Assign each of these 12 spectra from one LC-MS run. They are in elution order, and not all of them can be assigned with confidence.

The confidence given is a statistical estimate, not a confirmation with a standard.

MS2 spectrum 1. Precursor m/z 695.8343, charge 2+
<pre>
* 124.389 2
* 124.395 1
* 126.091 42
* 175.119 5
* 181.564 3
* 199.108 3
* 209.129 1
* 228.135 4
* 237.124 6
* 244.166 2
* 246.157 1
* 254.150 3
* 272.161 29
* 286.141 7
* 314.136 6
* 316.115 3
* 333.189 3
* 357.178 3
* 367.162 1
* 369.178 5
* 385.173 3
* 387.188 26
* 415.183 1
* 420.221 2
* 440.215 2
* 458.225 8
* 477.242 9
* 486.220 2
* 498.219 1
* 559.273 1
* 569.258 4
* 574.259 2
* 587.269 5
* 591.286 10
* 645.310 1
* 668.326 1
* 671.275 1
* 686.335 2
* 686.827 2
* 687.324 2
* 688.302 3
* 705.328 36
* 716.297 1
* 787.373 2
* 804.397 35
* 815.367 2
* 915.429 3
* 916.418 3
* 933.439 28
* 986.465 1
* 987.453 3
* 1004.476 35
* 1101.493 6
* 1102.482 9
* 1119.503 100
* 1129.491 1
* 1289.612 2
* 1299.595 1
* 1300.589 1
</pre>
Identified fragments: imm K(ac)-NH3 (126.09), y1+ (175.12), a2+ (244.17), y2+ (246.16), b2-H2O+ (254.15), b2+ (272.16), int(K(ac)D) (286.14), int(DAE) (316.12), y3+ (333.19), int(K(ac)DA) (357.18), b3-H2O+ (369.18), b3+ (387.19), int(DAEV) (415.18), y4+ (420.22), b4-H2O+ (440.22), b4+ (458.23), y5+ (477.24), int(K(ac)DAE) (486.22), a5+ (559.27), b5-H2O+ (569.26), y6-NH3+ (574.26), b5+ (587.27), y6+ (591.29), y12++ (645.31), b6-H2O+ (668.33), b6+ (686.34), prec-H2O++ (686.83), prec-NH3++ (687.32), y7-NH3+ (688.30), y7+ (705.33), y8-NH3+ (787.37), y8+ (804.40), y9-H2O+ (915.43), y9-NH3+ (916.42), y9+ (933.44), y10-H2O+ (986.47), y10-NH3+ (987.45), y10+ (1004.48), y11-H2O+ (1101.49), y11-NH3+ (1102.48), y11+ (1119.50), y12+ (1289.61)
Possible sequences:
#1 TK(ac)DAEVNNGSSAR | firm, 99%

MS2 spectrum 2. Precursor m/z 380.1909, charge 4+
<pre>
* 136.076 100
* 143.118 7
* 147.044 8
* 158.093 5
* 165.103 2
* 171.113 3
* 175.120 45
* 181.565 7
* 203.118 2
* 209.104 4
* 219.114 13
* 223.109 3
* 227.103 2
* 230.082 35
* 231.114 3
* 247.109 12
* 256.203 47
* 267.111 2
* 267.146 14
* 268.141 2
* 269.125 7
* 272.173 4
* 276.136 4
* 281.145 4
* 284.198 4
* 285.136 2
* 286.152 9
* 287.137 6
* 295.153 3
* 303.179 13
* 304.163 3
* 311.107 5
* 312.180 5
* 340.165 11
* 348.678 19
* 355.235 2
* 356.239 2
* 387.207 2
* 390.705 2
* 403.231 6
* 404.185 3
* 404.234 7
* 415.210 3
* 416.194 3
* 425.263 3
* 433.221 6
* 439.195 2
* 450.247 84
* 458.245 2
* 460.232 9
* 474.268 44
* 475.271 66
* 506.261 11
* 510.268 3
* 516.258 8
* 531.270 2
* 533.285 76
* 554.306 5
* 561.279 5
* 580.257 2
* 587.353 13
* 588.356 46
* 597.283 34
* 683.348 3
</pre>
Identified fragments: y1-NH3+ (158.09), y1+ (175.12), y2-NH3+ (295.15), y2+ (312.18), y6++ (390.71), y3+ (425.26), y4+ (554.31), y5+ (683.35)
Possible sequences:
#1 EGIAHETPEEIHR | good, 90%

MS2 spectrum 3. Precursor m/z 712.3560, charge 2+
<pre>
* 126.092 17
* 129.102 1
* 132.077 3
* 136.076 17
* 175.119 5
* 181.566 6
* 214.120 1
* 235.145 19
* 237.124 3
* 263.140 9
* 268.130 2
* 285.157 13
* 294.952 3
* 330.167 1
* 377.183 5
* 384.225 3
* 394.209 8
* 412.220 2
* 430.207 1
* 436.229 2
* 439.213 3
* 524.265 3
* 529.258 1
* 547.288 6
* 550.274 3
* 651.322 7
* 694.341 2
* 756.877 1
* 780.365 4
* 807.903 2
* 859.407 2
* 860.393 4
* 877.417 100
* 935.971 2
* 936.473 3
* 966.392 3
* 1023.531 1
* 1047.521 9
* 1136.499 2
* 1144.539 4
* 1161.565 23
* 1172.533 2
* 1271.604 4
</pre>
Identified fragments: imm K(ac)-NH3 (126.09), imm Y (136.08), y1+ (175.12), int(VN) (214.12), a2+ (235.15), b2+ (263.14), int(NK(ac)) (285.16), b3+ (377.18), int(VNK(ac)) (384.23), y7-H2O++ (430.21), y3+ (436.23), y7++ (439.21), y8++ (524.27), b4+ (547.29), y4+ (550.27), y5+ (651.32), y6+ (780.37), y7-H2O+ (859.41), y7-NH3+ (860.39), y7+ (877.42), y8+ (1047.52), y9-NH3+ (1144.54), y9+ (1161.57)
Possible sequences:
#1 YVNK(ac)PETNFNR | firm, 99%

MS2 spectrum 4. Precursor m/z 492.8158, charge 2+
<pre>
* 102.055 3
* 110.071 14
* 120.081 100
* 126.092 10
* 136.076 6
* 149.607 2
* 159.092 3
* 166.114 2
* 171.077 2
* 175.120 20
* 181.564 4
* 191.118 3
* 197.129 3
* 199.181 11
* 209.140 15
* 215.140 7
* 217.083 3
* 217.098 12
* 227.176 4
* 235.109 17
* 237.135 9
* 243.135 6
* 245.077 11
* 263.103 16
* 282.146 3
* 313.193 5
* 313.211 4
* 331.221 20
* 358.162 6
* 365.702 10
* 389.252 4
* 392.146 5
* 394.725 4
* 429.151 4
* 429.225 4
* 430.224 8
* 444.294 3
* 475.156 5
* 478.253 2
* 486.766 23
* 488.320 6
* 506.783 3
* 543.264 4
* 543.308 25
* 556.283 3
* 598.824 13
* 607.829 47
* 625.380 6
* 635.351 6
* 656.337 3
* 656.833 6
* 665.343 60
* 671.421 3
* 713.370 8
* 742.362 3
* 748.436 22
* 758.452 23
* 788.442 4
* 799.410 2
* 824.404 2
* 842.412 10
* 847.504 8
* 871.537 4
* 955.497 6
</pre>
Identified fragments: imm K(ac)-NH3 (126.09), y1+ (175.12), a2+ (199.18), b2+ (227.18), y3+ (444.29), y5+ (671.42), y6+ (758.45), y7+ (871.54)
Possible sequences:
#1 ILSNIK(ac)VR | good, 90%

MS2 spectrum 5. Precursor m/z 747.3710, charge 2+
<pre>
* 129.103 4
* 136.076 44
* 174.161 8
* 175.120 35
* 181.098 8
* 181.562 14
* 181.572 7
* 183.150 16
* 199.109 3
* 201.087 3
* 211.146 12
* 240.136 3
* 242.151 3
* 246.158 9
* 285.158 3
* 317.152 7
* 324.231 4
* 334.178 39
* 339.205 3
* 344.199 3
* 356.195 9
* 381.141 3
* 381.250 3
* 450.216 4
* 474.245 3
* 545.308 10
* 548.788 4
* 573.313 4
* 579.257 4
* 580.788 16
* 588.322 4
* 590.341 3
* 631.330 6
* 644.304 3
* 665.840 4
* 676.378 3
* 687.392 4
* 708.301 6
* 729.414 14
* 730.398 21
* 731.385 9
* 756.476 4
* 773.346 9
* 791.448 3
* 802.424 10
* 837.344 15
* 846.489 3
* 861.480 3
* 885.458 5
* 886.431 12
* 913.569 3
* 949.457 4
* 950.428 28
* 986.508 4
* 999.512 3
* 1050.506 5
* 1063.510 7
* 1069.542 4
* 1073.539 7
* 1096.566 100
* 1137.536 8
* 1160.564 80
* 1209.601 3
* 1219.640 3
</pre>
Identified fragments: imm Y (136.08), y1+ (175.12), int(PI-CO) (183.15), int(EA) (201.09), int(PI) (211.15), b2-NH3+ (317.15), int(PII) (324.23), b2+ (334.18), int(K(ac)PI) (381.25), y4+ (450.22), y10-CH4SO++ (548.79), y5+ (579.26), y10++ (580.79), y6-CH4SO+ (644.30), y11++ (665.84), y6+ (708.30), y7-CH4SO+ (773.35), y7+ (837.34), y8-CH4SO+ (886.43), y8+ (950.43), y9-CH4SO+ (999.51), y9+ (1063.51), y10-CH4SO+ (1096.57), y10+ (1160.56)
Possible sequences:
#1 YK(ac)PIIEEEAGM(ox)R | firm, 98%

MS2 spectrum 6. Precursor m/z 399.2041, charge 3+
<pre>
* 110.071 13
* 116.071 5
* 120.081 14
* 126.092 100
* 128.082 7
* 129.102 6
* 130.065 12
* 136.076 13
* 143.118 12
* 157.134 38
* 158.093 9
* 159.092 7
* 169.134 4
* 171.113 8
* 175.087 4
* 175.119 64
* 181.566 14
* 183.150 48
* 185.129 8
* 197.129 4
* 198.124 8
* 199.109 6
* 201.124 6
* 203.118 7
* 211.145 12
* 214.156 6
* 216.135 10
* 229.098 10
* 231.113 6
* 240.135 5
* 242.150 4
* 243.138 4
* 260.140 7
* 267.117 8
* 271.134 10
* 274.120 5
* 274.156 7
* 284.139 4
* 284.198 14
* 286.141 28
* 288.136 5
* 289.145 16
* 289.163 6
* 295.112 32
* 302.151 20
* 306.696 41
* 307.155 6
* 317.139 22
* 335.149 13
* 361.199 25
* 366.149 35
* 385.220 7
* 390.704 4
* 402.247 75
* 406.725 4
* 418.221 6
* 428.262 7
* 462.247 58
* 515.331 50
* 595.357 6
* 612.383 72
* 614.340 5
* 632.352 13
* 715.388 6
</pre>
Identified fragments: imm F (120.08), imm K(ac)-NH3 (126.09), imm K(ac) (143.12), y1-NH3+ (158.09), imm W (159.09), y1+ (175.12), b2-CH4SO+ (231.11), a2+ (267.12), b2+ (295.11), b3-CH4SO+ (302.15), y2+ (361.20), b3+ (366.15), y6-H2O++ (406.73), y3+ (462.25), y4-H2O+ (614.34), y4+ (632.35), y5-H2O+ (715.39)
Possible sequences:
#1 M(ox)FAPTK(ac)TWR | firm, 99%

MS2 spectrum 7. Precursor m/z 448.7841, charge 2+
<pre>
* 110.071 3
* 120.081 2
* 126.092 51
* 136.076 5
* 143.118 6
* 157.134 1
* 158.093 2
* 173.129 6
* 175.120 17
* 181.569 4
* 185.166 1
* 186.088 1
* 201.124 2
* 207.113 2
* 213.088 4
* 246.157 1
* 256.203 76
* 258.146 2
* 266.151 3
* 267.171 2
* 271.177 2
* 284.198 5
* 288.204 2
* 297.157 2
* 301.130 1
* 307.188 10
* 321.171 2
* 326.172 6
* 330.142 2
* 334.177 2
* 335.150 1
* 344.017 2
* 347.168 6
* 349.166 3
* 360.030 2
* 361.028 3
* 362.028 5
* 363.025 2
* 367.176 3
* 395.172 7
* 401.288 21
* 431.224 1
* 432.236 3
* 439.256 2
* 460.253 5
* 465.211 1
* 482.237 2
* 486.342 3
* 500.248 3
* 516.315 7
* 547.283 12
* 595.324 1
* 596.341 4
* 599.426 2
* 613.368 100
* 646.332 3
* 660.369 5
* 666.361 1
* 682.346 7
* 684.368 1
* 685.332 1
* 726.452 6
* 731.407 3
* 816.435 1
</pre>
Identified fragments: imm K(ac)-NH3 (126.09), a1+ (143.12), y1-NH3+ (158.09), y1+ (175.12), int(PD) (213.09), a2+ (256.20), b2-NH3+ (267.17), y2-NH3+ (271.18), b2+ (284.20), y2+ (288.20), y5++ (307.19), int(LPD) (326.17), y3+ (401.29), int(LPDI) (439.26), y4+ (516.32), y5-NH3+ (596.34), y5+ (613.37), y6+ (726.45)
Possible sequences:
#1 K(ac)LPDIIR | firm, 99%

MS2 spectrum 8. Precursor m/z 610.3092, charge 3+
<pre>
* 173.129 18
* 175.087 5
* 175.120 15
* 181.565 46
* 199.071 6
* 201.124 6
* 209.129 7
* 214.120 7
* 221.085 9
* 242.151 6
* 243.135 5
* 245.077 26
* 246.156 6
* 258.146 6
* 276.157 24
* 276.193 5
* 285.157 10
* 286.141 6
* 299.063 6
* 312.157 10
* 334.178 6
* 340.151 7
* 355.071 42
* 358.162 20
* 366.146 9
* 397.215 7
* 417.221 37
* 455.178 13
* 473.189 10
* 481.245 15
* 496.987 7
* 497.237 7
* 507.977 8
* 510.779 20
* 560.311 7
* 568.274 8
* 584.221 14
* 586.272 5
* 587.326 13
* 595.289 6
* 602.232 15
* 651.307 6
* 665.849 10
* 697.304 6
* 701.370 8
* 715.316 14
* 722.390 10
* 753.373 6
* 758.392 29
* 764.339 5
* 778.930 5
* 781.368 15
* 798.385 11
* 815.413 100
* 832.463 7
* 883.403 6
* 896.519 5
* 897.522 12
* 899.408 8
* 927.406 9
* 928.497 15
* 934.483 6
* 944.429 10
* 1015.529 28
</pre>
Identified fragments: int(SL-CO) (173.13), y1+ (175.12), int(SL) (201.12), int(EL) (243.14), b2+ (245.08), y2+ (246.16), int(SLG) (258.15), int(NK(ac)) (285.16), b3-H2O+ (340.15), b3+ (358.16), y4+ (417.22), b4-H2O+ (455.18), b4+ (473.19), b5-H2O+ (584.22), y5+ (587.33), b5+ (602.23), b6-H2O+ (697.30), y6+ (701.37), b6+ (715.32), y7+ (758.39), y8-NH3+ (798.39), y8+ (815.41), b8-H2O+ (883.40), y9+ (928.50), y10+ (1015.53)
Possible sequences:
#1 EDIDELVSLGGNK(ac)GNAR | firm, 99%

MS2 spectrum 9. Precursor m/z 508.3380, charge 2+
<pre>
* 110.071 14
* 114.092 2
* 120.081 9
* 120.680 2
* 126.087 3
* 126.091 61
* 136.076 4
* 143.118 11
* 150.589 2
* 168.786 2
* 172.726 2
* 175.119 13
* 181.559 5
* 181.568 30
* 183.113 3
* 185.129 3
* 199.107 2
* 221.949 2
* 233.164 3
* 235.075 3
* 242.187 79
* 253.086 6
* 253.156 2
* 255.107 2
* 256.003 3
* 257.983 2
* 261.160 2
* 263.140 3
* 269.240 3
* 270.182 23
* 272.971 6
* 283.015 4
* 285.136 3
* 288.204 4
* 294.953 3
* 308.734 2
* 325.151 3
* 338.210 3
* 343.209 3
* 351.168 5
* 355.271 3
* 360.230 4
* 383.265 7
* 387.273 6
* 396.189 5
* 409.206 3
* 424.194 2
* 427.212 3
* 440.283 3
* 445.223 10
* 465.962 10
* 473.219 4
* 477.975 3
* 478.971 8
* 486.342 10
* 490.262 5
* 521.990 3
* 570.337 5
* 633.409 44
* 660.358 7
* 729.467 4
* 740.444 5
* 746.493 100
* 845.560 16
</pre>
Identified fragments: imm F (120.08), imm K(ac)-NH3 (126.09), a1+ (143.12), y1+ (175.12), int(IF-CO) (233.16), a2+ (242.19), b2-NH3+ (253.16), int(IF) (261.16), b2+ (270.18), y2+ (288.20), a3+ (355.27), int(VIF) (360.23), b3+ (383.27), y3+ (387.27), y4+ (486.34), y5+ (633.41), y6-NH3+ (729.47), y6+ (746.49), y7+ (845.56)
Possible sequences:
#1 K(ac)VIFVVLR | firm, 99%

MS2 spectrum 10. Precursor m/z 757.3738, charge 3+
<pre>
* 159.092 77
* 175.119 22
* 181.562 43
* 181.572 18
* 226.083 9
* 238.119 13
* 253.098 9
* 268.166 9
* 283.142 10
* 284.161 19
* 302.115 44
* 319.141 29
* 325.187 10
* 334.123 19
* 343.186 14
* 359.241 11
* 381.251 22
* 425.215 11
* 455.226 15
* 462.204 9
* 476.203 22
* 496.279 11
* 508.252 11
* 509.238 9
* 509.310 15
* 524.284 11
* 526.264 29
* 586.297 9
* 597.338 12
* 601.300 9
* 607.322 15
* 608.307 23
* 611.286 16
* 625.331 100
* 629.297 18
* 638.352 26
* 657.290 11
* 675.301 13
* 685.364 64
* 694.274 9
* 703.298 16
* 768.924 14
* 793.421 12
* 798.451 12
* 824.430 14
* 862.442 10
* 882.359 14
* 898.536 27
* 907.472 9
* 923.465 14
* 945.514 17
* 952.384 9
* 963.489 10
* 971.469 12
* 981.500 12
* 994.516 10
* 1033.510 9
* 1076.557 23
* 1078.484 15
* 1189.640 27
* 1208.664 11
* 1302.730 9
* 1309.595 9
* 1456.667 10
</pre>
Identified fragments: y1+ (175.12), b2+ (226.08), y5++ (343.19), y5+ (685.36), y6+ (798.45), y7+ (945.51), b8+ (952.38)
Possible sequences:
#1 (pyro)-QNSEEFPHIIM(ox)FIPK(ac)QDR | tentative, 50%
#2 (pyro)-QNSEEFPH(ox)IIMFIPK(ac)QDR | speculative, 25%
#3 (pyro)-QNSEEFP(ox)HIIMFIPK(ac)QDR | speculative, 10%

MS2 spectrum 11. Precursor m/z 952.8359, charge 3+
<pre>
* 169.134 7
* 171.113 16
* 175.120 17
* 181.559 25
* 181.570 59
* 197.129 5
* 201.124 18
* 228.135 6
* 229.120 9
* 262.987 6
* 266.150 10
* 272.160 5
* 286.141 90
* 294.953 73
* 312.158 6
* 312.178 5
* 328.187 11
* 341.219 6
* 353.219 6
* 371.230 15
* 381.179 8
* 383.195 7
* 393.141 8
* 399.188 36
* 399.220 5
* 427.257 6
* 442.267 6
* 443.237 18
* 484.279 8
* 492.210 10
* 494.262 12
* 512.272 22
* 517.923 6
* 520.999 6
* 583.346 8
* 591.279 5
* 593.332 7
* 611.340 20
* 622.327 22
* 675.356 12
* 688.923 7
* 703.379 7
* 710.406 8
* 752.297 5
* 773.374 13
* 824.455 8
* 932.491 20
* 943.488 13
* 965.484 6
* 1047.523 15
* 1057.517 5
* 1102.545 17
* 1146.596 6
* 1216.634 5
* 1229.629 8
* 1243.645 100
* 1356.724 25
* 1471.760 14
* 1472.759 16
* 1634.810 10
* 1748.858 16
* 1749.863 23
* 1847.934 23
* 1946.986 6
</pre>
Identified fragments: int(PV-CO) (169.13), b2+ (171.11), y1+ (175.12), int(PV) (197.13), int(LD-CO) (201.12), int(LD) (229.12), b3+ (286.14), int(PVD) (312.16), y2+ (312.18), int(VDI) (328.19), a4+ (371.23), int(NYD) (393.14), int(PSVD) (399.19), b4+ (399.22), int(VDIV) (427.26), int(VNYD) (492.21), int(PSVDI) (512.27), int(PSVDIV) (611.34), y10++ (622.33), y5+ (675.36), y7+ (932.49), y16-NH3++ (965.48), y8+ (1047.52), y9+ (1146.60), b22++ (1216.63), y21++ (1229.63), y10+ (1243.65), y11+ (1356.72), y12+ (1471.76), y12+ M+1 (1472.76), y13+ (1634.81), y14+ (1748.86), y14+ M+1 (1749.86), y15+ (1847.93), y16+ (1946.99)
Possible sequences:
#1 GLDIPSVDIVVNYDIPVDSK(ac)SYIHR | firm, 99%

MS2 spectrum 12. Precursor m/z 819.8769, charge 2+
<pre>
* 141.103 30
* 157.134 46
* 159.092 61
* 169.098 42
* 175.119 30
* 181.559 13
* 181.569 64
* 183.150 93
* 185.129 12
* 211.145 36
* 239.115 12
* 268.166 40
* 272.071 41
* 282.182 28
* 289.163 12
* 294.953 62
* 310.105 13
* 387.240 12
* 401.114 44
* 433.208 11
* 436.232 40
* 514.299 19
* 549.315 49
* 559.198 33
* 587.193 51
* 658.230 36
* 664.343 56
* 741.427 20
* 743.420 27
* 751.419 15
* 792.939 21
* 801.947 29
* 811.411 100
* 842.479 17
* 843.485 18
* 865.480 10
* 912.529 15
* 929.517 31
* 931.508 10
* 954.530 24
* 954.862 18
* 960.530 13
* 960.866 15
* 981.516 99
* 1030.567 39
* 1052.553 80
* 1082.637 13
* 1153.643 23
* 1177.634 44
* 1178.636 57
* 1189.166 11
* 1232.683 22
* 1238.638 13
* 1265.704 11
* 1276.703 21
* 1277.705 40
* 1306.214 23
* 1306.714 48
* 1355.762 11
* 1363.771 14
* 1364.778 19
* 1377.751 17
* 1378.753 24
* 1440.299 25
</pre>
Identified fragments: imm W (159.09), y1+ (175.12), b2+ (272.07), y2+ (289.16), b3+ (401.11), int(K(ac)FD) (433.21), y3+ (436.23), y4+ (549.32), a4+ (559.20), b4+ (587.19), b5+ (658.23), y5+ (664.34), y6+ (811.41), y7+ (981.52), y8+ (1052.55), y9+ (1238.64)
Possible sequences:
#1 (pyro)-QC(cam)EWAK(ac)FDIFNR | firm, 99%

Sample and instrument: The sample derives from Saccharomyces cerevisiae. Digestion: trypsin. Acquired on Orbitrap Eclipse with HCD.